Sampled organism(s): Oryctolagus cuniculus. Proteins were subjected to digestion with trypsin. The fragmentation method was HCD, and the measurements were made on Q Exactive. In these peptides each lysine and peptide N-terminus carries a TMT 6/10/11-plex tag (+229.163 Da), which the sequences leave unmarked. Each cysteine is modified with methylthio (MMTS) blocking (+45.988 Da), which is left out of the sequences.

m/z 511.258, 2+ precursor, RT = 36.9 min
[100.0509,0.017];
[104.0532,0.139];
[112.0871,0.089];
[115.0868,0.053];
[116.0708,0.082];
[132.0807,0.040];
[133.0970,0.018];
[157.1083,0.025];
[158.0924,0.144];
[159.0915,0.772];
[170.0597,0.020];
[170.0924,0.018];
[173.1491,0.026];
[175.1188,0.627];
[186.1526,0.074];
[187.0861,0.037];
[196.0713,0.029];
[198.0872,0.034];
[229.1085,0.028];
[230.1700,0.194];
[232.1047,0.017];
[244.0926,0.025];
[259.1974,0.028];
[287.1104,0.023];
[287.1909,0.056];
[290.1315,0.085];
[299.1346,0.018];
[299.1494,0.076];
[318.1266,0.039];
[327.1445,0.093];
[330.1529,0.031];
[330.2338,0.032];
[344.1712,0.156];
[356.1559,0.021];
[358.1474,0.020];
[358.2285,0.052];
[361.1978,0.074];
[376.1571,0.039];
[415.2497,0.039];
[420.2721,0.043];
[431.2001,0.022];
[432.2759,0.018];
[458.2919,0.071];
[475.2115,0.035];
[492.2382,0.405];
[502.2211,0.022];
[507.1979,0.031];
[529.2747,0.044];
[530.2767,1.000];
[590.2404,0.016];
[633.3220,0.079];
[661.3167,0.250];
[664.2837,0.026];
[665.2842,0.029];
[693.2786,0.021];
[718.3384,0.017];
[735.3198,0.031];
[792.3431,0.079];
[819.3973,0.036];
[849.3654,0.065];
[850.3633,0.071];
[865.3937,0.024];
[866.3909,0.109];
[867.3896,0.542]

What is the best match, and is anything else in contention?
{"GAGDMWR": 0.99}

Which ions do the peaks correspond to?
| m/z | ion |
|---|---|
| 175.1188 | y1 |
| 361.1978 | y2 |
| 492.2382 | y3 |
| 664.2837 | y5 |
| 735.3198 | y6 |
| 287.1909 | b1 |
| 358.2285 | b2 |
| 415.2497 | b3 |
| 530.2767 | b4 |
| 661.3167 | b5 |
| 157.1083 | y1-H2O |
| 158.0924 | y1-NH3 |
| 344.1712 | y2-NH3 |
| 475.2115 | y3-NH3 |
| 590.2404 | y4-NH3 |
| 259.1974 | a1 |
| 330.2338 | a2 |
| 633.3220 | a5 |
| 244.0926 | internal AGD |
| 290.1315 | internal MW-CO |
| 318.1266 | internal MW |
| 104.0532 | immonium M |
| 112.0871 | immonium R-NH3 |
| 159.0915 | immonium W |
| 230.1700 | cleaved tag |

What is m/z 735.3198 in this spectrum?
The peak at m/z 735.3198 is y6: the last 6 residues (AGDMWR), charge 1+.

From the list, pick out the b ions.
b1, b2, b3, b4 and b5.

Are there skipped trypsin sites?
It has none.